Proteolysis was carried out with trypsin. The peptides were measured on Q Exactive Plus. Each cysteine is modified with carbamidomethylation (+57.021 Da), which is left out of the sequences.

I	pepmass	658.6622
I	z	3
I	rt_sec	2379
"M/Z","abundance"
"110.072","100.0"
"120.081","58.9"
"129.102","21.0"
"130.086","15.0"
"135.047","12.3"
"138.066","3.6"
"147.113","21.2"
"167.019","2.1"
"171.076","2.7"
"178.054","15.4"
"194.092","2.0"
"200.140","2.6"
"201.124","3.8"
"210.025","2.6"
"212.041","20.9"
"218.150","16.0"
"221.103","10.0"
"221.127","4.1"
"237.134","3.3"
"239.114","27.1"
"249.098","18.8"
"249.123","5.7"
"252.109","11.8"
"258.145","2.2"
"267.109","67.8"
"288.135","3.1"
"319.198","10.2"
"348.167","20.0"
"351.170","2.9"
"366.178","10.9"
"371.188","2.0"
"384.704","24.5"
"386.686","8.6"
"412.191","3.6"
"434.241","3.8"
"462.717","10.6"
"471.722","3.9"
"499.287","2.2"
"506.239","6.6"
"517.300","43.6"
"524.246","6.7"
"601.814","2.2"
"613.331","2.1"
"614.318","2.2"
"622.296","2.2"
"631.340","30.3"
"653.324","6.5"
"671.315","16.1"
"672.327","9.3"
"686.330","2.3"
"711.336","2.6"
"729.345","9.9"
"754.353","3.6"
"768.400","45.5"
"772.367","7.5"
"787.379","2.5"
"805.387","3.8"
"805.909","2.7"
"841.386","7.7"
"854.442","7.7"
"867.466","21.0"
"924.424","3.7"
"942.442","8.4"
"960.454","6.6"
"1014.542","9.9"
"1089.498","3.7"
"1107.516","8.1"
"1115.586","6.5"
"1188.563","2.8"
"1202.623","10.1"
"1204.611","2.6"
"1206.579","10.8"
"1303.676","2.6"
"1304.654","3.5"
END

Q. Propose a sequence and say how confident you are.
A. HEVGTFTSTFVHNPTTAK - 99%

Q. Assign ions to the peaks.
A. y1 147.113, y2 218.150, y3 319.198, y5 517.300, y6 631.340, y7 768.400, y7²⁺ 384.704, y8 867.466, y8²⁺ 434.241, y9 1014.542, y10 1115.586, y11 1202.623, y11²⁺ 601.814, y12 1303.676, y16²⁺ 854.442, b2 267.109, b3 366.178, b5 524.246, b6 671.315, b7 772.367, b7²⁺ 386.686, b9 960.454, b10 1107.516, b11 1206.579, b12²⁺ 672.327, b13²⁺ 729.345, y1-H2O 129.102, y1-NH3 130.086, y2-H2O 200.140, y2-NH3 201.124, y5-H2O 499.287, y6-H2O 613.331, y6-NH3 614.318, b2-H2O 249.098, b3-H2O 348.167, b5-H2O 506.239, b7-H2O 754.353, b8-H2O 841.386, b9-H2O 942.442, b9-H2O²⁺ 471.722, b10-H2O 1089.498, b11-H2O 1188.563, a2 239.114, TF-CO internal 221.127, VH internal 237.134, TF internal 249.123, HN internal 252.109, VGT internal 258.145, immonium H 110.072, immonium F 120.081

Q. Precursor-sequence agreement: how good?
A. The m/z should be 658.6620 in theory, so the error is +0.2 ppm.